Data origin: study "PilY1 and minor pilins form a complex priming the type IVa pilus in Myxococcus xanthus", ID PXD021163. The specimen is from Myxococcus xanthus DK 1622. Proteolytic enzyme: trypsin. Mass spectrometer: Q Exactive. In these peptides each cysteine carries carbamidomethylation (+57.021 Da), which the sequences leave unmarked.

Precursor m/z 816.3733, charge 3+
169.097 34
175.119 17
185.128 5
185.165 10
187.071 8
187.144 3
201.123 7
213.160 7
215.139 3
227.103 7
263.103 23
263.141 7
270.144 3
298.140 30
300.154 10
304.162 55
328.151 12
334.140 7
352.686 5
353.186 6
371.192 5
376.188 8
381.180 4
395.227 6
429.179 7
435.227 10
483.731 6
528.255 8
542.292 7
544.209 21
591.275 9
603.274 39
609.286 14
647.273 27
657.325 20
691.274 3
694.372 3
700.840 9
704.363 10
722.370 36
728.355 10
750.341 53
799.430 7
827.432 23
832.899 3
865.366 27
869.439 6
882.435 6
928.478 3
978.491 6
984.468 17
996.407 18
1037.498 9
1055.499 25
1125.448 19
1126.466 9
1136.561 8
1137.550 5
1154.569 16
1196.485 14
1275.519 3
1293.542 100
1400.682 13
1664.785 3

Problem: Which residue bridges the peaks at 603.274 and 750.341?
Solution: That is a gap of 147.067, so it matches phenylalanine (F) (residue mass 147.068).

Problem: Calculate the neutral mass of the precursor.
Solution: 2446.098 Da, the result of (m/z minus 1.00728) times 3.

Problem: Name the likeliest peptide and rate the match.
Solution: PETPPSLFDAVPAEMDFPSDER, probability 99%

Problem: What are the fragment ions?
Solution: {"int. PA": 169.097, "y1": 175.119, "int. SL": 201.123, "b2": 227.103, "int. FD": 263.103, "int. PAE": 298.140, "a3": 300.154, "y2": 304.162, "b3": 328.151, "int. FDA": 334.140, "int. LFD": 376.188, "int. PPSL": 395.227, "int. PAEM": 429.179, "int. PPSLF": 542.292, "int. PAEMD": 544.209, "b6-H2O": 591.275, "y5": 603.274, "b6": 609.286, "y11^2+": 647.273, "int. PPSLFD": 657.325, "int. PAEMDF": 691.274, "a7": 694.372, "b7-H2O": 704.363, "b7": 722.370, "y6": 750.341, "y7": 865.366, "b8": 869.439, "b9": 984.468, "y8": 996.407, "b10-H2O": 1037.498, "b10": 1055.499, "y9": 1125.448, "b11-H2O": 1136.561, "b11": 1154.569, "y10": 1196.485, "y11-H2O": 1275.519, "y11": 1293.542}
Further peaks fit a co-eluting peptide: DALAALMVTYPSTHGVFEEEIR (3+), giving b2 187.071, b4 371.192, y8 978.491, y12 1400.682, y14 1664.785